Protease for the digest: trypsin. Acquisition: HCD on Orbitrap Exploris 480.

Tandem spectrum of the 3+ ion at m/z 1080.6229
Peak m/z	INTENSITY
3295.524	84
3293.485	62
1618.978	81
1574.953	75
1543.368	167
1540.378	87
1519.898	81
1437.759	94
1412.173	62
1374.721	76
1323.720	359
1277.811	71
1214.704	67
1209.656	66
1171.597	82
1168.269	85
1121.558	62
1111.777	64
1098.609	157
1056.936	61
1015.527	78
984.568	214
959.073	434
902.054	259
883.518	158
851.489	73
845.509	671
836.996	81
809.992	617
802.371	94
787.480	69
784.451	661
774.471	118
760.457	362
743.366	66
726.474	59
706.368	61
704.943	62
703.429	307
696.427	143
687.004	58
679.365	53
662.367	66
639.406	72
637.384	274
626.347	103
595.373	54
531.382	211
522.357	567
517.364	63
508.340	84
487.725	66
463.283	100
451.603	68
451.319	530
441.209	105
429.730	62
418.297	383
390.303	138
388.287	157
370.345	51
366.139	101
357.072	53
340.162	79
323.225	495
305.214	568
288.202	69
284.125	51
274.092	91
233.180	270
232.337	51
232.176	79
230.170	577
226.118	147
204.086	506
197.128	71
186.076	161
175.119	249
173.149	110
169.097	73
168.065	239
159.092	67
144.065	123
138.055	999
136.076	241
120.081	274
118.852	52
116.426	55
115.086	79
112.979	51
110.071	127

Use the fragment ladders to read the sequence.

For the precursor at m/z 1080.6229 in charge state 3+, the neutral mass is 3238.847 Da.

The y-ion series, read from the C-terminus, with a start of 19.018 (water plus a proton):
y1 451.319: +432.301 = K(+304.21)
y2 522.357: +71.038 = A
y3 637.384: +115.027 = D
y4 784.451: +147.067 = F
y5 883.518: +99.067 = V
y6 984.568: +101.050 = T
y7 1098.609: +114.041 = N
y9 1323.720: +225.111 = perhaps P + Q (order unknown)
y10 1437.759: +114.039 = N
Step from the last y ion to MH+: 1802.10 = unidentified residues

b series from the N-terminal end, starting value H+ (1.007):
b1 418.297: +417.290 = L/I with the terminal +304.21
b2 531.382: +113.085 = L/I
b4 703.429: +172.047 = perhaps D + G (order unknown)
b5 774.471: +71.042 = A
b6 845.509: +71.038 = A
b7 1277.811: +432.302 = K(+304.21)
b9 1519.898: +242.087 = perhaps N + Q (order unknown)
b10 1618.978: +99.080 = V

b 1618.978 plus y 1437.759 differs from the neutral mass plus two protons by 184.12 = perhaps A + L/I (order unknown)

Putting the steps together: [TMTpro]-LL(172.047 Da)AAK[TMTpro](242.087 Da)V(184.12 Da)N(225.111 Da)NTVFDAK[TMTpro]. This is not a full sequence. L stands for leucine or isoleucine, which have the same mass.

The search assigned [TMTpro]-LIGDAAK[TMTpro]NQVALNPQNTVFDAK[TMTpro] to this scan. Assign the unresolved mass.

The gap of 172.047 is GD, calculated 172.048.
The gap of 242.087 is NQ, calculated 242.102.
The gap of 184.12 is AL, calculated 184.121.
The gap of 225.111 is PQ, calculated 225.111.
Its calculated mass is 3238.850 Da, and the precursor gives 3238.847.

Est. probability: 99%
Annotated peaks:
451.319: y1
522.357: y2
637.384: y3
784.451: y4
883.518: y5
984.568: y6
1098.609: y7
1323.720: y9
662.367: y9²⁺
1437.759: y10
418.297: b1
531.382: b2
703.429: b4
774.471: b5
845.509: b6
1277.811: b7
639.406: b7²⁺
696.427: b8²⁺
1519.898: b9
760.457: b9²⁺
1618.978: b10
809.992: b10²⁺
902.054: b12²⁺
959.073: b13²⁺
836.996: b11-NH3²⁺
390.303: a1
226.118: int(PQ)
340.162: int(NPQ)
441.209: int(PQNT)
120.081: imm F
305.214: whole tag